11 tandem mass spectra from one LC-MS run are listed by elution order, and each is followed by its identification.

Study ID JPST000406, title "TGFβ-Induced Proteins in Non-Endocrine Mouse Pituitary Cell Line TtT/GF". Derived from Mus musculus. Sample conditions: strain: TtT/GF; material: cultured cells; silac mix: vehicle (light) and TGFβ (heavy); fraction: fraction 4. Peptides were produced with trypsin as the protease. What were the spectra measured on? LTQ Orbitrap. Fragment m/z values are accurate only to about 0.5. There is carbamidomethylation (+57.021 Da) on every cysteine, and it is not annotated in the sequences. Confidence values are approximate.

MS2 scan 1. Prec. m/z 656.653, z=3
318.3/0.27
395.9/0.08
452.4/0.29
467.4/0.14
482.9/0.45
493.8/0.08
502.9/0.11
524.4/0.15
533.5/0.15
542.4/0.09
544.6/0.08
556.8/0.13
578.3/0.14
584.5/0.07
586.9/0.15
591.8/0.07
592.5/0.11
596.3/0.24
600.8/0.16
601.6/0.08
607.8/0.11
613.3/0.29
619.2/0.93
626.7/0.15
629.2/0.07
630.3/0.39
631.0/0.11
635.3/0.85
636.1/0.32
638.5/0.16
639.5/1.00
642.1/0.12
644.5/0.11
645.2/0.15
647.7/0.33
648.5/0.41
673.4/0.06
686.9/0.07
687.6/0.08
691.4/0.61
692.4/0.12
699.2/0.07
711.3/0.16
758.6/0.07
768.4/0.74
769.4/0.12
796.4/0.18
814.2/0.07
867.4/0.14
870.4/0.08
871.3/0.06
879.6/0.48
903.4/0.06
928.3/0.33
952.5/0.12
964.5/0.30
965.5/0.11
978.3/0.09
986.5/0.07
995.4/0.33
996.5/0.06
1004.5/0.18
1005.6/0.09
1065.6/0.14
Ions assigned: y4 at 467.4, y5 +E at 596.3, y6 +D at 711.3, y7 +G at 768.4, y8 +V at 867.4, y9 +P at 964.5, y9^2 at 482.9, y10 +T at 1065.6, y10^2 at 533.5, y12^2 +PD at 639.5, y14^2 +TH at 758.6, y16^2 +NQ at 879.6, y16^3 at 586.9, y17^2 +P at 928.3, y17^3 at 619.2, b6 at 691.4, b8 +PD at 903.4, b8^2 at 452.4, b9 +T at 1004.5, b9^2 at 502.9, b11^2 +PV at 600.8, b12^2 +G at 629.2, b13^2 +D at 686.9, y5-H2O at 578.3, y10-H2O^2 at 524.4, b6-H2O at 673.4, b9-H2O at 986.5, b9-H2O^2 at 493.8, b10-H2O^2 at 542.4, b11-H2O^2 at 591.8, b6 iso1 at 692.4, y7 iso1 at 769.4, y9 iso1 at 965.5, b9 iso1 at 1005.6
Assignment: LPNQTHPDTPVGDESQAR(+6)
ID confidence: 99%
Monoisotopic mass: 1966.9440 Da
Explained intensity: 60%
Cleavages seen: 11 of 17
Protein's organism: Mus musculus
Order taken from the database: N3-Q4, T5-H6, P7-D8, S15-R18

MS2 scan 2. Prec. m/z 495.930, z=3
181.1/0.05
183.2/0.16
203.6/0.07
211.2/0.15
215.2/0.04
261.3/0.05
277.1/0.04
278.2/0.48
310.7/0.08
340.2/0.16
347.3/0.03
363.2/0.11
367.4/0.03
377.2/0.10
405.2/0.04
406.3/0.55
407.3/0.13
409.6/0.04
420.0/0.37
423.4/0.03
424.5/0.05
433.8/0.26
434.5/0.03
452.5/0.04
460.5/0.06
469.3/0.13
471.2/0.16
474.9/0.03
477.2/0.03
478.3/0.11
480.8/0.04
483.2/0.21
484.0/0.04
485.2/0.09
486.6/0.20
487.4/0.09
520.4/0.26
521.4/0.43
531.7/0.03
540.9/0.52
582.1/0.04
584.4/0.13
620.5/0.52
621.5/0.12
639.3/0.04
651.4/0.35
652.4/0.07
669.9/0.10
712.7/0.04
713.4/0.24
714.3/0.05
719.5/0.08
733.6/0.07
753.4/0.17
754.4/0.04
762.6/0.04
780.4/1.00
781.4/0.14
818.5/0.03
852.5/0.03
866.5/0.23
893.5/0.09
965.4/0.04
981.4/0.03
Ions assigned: y3 +PQR(+6) at 406.3, y3^2 at 203.6, y4 +D at 521.4, y4^2 at 261.3, y5 +V at 620.5, y5^2 at 310.7, y6 +I at 733.6, y6^2 at 367.4, y11^2 at 669.9, b6 at 753.4, b6^2 at 377.2, b7 +I at 866.5, b7^2 at 433.8, b9^2 +VD at 540.9, b8^2 or a4 at 483.2, y3 iso1 at 407.3, b6 iso1 at 754.4
Assignment: FPEHELIVDPQR(+6)
ID confidence: 99%
Monoisotopic mass: 1484.7719 Da
Explained intensity: 39%
Cleavages seen: 5 of 11
Protein's organism: Mus musculus
Order taken from the database: P2-L6, P10-R12

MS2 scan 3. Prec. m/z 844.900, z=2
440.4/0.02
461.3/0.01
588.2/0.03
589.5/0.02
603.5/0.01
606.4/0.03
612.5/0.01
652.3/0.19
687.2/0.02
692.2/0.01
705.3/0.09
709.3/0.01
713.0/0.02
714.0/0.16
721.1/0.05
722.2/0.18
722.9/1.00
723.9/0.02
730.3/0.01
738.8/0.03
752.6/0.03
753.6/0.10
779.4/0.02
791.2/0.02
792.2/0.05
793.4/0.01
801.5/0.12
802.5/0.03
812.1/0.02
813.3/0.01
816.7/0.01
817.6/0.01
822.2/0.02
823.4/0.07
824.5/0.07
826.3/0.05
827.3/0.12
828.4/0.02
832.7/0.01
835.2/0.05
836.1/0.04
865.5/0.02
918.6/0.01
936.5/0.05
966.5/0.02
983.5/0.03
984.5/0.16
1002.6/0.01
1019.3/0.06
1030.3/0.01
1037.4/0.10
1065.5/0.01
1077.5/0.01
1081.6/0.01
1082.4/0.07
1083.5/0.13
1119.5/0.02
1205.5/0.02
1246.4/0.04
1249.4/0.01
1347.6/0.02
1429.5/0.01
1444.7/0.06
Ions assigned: y6 at 652.3, y7 +T at 753.6, y8 +A at 824.5, y9 +C at 984.5, y10 +V at 1083.5, y11 +Y at 1246.4, y13 +PT at 1444.7, y13^2 at 722.9, b5 at 606.4, b6 +V at 705.3, b8 +CA at 936.5, b9 +T at 1037.4, y9-H2O at 966.5, y13-H2O^2 at 714.0, b5-H2O at 588.2, b6-H2O at 687.2, b9-H2O at 1019.3
Assignment: MLPTYVCATPDGTEK(+6)
ID confidence: 99%
Monoisotopic mass: 1687.7893 Da
Explained intensity: 63%
Cleavages seen: 7 of 14
Protein's organism: Mus musculus
Order taken from the database: M1-L2, P3-T4, P10-K15

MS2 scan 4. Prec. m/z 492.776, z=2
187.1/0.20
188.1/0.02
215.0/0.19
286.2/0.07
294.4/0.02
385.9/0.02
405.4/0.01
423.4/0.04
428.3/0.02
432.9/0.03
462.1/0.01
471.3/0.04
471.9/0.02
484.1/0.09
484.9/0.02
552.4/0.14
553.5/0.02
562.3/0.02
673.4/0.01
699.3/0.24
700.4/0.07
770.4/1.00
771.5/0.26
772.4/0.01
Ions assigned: y2 +LR(+6) at 294.4, y3 +E at 423.4, y4 +E at 552.4, y5 +F at 699.3, y6 +A at 770.4, b2 +TL at 215.0, b3 +A at 286.2, b5 +FE at 562.3, a2 at 187.1, y4 iso1 at 553.5, y5 iso1 at 700.4, y6 iso1 at 771.5
Assignment: TLAFEELR(+6)
ID confidence: 99%
Monoisotopic mass: 983.5383 Da
Explained intensity: 88%
Cleavages seen: 5 of 7
Protein's organism: Mus musculus
Order taken from the database: T1-L2, L7-R8

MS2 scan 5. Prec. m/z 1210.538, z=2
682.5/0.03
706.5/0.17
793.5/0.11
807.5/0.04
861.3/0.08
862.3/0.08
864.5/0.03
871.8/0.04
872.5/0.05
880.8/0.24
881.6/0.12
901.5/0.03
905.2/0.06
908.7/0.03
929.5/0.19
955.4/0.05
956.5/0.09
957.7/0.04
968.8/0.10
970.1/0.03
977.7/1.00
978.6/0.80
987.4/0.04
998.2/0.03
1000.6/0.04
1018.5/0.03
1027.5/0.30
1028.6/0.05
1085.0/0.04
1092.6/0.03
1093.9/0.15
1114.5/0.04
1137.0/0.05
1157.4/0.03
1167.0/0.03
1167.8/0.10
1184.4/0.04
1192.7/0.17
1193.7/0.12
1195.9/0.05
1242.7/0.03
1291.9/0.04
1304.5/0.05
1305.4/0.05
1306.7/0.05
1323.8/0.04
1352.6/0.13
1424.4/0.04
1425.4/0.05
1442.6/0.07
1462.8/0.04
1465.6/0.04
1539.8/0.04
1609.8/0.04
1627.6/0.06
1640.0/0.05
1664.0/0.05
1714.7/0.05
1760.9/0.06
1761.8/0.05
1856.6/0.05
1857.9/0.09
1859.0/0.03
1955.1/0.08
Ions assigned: y6 at 706.5, y7 +S at 793.5, y12 at 1352.6, y15 +TGE at 1640.0, b12 at 1442.6, b14 +NA at 1627.6, b15 +S at 1714.7, b14-H2O at 1609.8
Assignment: VFCNMETGETCINASPMTVPR(+6)
ID confidence: 85%
Competing matches: none of these, probability 15%
Monoisotopic mass: 2419.0736 Da
Explained intensity: 11%
Cleavages seen: 5 of 20
Protein's organism: Mus musculus
Order taken from the database: V1-E6, T7-E9, T10-I12, N13-A14, P16-R21

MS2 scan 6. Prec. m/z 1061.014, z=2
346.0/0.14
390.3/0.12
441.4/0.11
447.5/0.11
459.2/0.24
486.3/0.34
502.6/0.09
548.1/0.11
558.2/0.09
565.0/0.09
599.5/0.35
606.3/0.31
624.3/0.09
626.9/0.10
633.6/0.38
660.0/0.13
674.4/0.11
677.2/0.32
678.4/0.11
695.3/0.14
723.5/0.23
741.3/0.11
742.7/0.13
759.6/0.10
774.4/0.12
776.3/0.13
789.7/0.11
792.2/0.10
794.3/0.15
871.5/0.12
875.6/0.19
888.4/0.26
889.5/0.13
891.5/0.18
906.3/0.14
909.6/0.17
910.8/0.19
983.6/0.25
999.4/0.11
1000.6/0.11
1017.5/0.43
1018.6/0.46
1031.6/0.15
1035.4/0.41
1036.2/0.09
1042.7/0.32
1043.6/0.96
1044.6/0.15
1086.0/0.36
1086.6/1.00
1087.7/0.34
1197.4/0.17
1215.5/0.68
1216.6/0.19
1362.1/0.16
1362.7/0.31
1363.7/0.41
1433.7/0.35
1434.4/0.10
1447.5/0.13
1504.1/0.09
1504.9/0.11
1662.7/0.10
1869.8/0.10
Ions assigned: y5 at 674.4, y9 at 1086.6, y10 +E at 1215.5, y11 +F at 1362.7, y12 +A at 1433.7, y15 +GTA at 1662.7, b5 at 459.2, b10 at 906.3, b11 +E at 1035.4, b15 at 1447.5, b18 +YCV at 1869.8, b9-H2O at 741.3, b10-H2O at 888.4, b11-H2O at 1017.5, b10-H2O iso1 at 889.5, y9 iso1 at 1087.7, y10 iso1 at 1216.6
Assignment: NSVTGGTAAFEPSLDYCVVK(+6)
ID confidence: 99%
Monoisotopic mass: 2120.0191 Da
Explained intensity: 36%
Cleavages seen: 7 of 19
Protein's organism: Mus musculus
Order taken from the database: N1-G5, G6-A8, P12-D15, Y16-V18, V19-K20

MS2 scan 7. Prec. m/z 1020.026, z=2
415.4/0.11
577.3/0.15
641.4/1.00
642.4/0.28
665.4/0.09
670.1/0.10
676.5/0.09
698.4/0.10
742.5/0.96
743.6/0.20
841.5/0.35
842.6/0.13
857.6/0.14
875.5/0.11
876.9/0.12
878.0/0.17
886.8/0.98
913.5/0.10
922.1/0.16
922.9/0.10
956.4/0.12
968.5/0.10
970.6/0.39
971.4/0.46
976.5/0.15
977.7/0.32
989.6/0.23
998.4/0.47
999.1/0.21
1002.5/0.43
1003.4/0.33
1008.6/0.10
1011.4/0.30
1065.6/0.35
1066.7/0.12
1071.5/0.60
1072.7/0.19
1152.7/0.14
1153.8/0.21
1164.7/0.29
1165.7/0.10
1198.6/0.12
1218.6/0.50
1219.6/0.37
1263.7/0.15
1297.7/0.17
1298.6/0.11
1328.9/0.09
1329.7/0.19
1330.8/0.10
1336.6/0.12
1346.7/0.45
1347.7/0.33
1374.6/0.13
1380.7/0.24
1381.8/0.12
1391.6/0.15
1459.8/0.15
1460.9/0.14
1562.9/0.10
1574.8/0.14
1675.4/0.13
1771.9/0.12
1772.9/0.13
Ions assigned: y3 +SFR(+6) at 415.4, y5 +PE at 641.4, y6 +T at 742.5, y7 +V at 841.5, y8 +E at 970.6, y9 +T at 1071.5, y10 +F at 1218.6, y11 +Q at 1346.7, y12 +L at 1459.8, y15 +PTN at 1771.9, y15^2 at 886.8, y16^2 +A at 922.1, b9 at 968.5, b11 +TE at 1198.6, b12 +V at 1297.7, b7-NH3 at 676.5, b13-H2O at 1380.7, a7 at 665.4, y5 iso1 at 642.4, y6 iso1 at 743.6, y7 iso1 at 842.6, y9 iso1 at 1072.7, y10 iso1 at 1219.6, b12 iso1 at 1298.6, y11 iso1 at 1347.7, b13-H2O iso1 at 1381.8, y12 iso1 at 1460.9, y15 iso1 at 1772.9
Assignment: VPAPTNLQFTEVTPESFR(+6)
ID confidence: 99%
Monoisotopic mass: 2038.0467 Da
Explained intensity: 56%
Cleavages seen: 11 of 17
Protein's organism: Mus musculus
Order taken from the database: V1-P2, P4-N6, P14-E15, S16-R18

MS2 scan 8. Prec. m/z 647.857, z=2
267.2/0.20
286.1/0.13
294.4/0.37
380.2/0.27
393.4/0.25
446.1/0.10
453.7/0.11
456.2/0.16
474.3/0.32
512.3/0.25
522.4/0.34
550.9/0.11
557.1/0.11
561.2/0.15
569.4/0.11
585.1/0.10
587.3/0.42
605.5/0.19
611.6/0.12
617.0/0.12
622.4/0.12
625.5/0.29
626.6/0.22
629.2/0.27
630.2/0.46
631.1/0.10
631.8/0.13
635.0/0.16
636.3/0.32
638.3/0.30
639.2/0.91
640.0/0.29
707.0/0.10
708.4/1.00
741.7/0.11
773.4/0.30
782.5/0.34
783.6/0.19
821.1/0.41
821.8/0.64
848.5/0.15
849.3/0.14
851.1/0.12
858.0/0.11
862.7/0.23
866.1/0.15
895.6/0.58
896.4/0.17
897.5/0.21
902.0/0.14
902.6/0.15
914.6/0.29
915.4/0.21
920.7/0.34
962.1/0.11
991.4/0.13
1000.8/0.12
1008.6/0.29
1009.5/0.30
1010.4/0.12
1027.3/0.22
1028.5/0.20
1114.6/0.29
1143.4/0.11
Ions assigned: y2 +LR(+6) at 294.4, y3 +V at 393.4, y4 +E at 522.4, y5 +W at 708.4, y6 +I at 821.8, y7 +V at 920.7, b5 at 474.3, b6 +I at 587.3, b7 +W at 773.4, b10 +EVL at 1114.6, b3-H2O at 286.1, b5-H2O at 456.2, b6-H2O at 569.4, b8 or y7-H2O at 902.6, p-H2O^2 at 639.2
Assignment: SSEAVIWEVLR(+6)
ID confidence: 99%
Monoisotopic mass: 1293.7024 Da
Explained intensity: 37%
Cleavages seen: 7 of 10
Protein's organism: Mus musculus
Order taken from the database: S1-A4

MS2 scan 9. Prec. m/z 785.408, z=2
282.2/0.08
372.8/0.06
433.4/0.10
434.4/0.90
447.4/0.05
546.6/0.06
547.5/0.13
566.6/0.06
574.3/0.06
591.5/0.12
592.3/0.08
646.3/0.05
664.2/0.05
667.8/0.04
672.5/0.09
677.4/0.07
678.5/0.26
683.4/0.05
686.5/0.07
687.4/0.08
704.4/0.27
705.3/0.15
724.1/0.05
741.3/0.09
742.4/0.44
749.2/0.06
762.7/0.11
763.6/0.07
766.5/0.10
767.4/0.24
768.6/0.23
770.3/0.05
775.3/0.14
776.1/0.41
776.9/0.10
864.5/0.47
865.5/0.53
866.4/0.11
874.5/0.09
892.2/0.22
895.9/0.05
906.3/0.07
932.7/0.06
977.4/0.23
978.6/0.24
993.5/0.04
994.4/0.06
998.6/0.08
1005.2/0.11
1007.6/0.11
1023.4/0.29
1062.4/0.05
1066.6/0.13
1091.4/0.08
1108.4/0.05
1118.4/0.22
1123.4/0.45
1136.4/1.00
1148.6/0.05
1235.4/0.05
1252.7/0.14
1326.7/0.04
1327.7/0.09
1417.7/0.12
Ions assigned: y4 at 434.4, y5 +I at 547.5, y6 +M at 678.5, y9 +CEV at 1066.6, y10 +G at 1123.4, y11 +E at 1252.7, y12^2 +L at 683.4, b4 at 447.4, b6 +GC at 664.2, b8 +EV at 892.2, b9 +M at 1023.4, b10 +I at 1136.4, b13 +PAL at 1417.7, b6-H2O at 646.3, b7-H2O at 775.3, b8-H2O at 874.5, b10-H2O at 1118.4, a10 at 1108.4, p-H2O^2 at 776.1
Assignment: FGLEGCEVMIPALK(+6)
ID confidence: 99%
Monoisotopic mass: 1568.8038 Da
Explained intensity: 47%
Cleavages seen: 9 of 13
Protein's organism: Mus musculus
Order taken from the database: F1-G2, E7-V8, P11-L13

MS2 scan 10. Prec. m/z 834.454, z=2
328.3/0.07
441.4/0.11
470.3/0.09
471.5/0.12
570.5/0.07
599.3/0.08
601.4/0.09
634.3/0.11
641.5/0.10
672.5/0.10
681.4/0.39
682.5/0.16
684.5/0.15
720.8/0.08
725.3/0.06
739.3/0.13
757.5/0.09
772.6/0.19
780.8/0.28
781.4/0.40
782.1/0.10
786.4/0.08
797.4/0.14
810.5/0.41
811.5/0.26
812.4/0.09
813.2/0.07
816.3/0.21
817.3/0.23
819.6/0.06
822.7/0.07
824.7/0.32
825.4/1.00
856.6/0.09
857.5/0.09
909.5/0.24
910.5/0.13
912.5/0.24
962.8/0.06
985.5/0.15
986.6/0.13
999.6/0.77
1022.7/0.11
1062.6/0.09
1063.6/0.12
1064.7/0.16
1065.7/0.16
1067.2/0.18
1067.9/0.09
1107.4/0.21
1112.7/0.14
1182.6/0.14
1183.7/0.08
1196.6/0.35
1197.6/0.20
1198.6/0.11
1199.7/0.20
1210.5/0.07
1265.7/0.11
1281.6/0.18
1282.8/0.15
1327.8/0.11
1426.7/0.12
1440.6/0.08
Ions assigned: y2 +FR(+6) at 328.3, y3 +I at 441.4, y4 +E at 570.5, y5 +N at 684.5, y6 +L at 797.4, y7 +D at 912.5, y8 +S at 999.6, y9 +I at 1112.7, y10 +S at 1199.7, y11 +Q at 1327.8, y12 +V at 1426.7, y10-NH3 at 1182.6, b11-NH3 at 1210.5, a6 at 641.5, p-H2O^2 at 825.4, y10-NH3 iso1 at 1183.7
Assignment: QIVQSISDLNEIFR(+6)
ID confidence: 99%
Monoisotopic mass: 1666.8986 Da
Explained intensity: 32%
Cleavages seen: 11 of 13
Protein's organism: Mus musculus
Order taken from the database: Q1-I2, F13-R14

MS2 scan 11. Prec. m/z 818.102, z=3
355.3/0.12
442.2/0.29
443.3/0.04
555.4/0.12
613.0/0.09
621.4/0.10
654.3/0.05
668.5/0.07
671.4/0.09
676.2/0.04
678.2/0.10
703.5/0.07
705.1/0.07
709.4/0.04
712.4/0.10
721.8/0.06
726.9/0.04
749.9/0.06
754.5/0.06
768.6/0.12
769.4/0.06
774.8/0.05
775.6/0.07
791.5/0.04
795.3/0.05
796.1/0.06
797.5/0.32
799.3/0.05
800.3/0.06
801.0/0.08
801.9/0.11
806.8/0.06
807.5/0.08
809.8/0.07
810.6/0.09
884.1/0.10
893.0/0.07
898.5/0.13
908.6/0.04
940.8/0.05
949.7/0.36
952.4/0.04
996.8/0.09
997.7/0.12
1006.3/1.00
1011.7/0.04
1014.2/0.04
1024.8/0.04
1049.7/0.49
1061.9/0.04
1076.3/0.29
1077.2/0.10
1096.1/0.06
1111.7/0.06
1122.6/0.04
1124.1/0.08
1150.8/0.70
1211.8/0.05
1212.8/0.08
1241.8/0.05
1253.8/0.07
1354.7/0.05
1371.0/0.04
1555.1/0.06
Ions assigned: y4 at 442.2, y5 +I at 555.4, y6 +L at 668.5, y7 +E at 797.5, y9 +IT at 1011.7, y11 +IS at 1211.8, b7 at 671.4, b8 +P at 768.6, b13 at 1241.8, b13^2 at 621.4, b14 +I at 1354.7, b14^2 at 678.2, b18^2 at 893.0, b19^2 +L at 949.7, b20^2 +I at 1006.3, b23^2 +SAM at 1150.8, b10-H2O at 908.6, b15-H2O^2 at 712.4, b18-H2O^2 at 884.1, b22-H2O^2 at 1076.3, y3 or b4 at 355.3, y8 or a10 at 898.5, y20^2 or b21^2 at 1049.7, y4 iso1 at 443.3
Assignment: LGPSQSTPTGESVISITELISAMK(+6)
ID confidence: 90%
Monoisotopic mass: 2451.2874 Da
Explained intensity: 66%
Cleavages seen: 10 of 23
Protein's organism: Mus musculus
Order taken from the database: L1-T7, T9-V13, I16-T17, S21-M23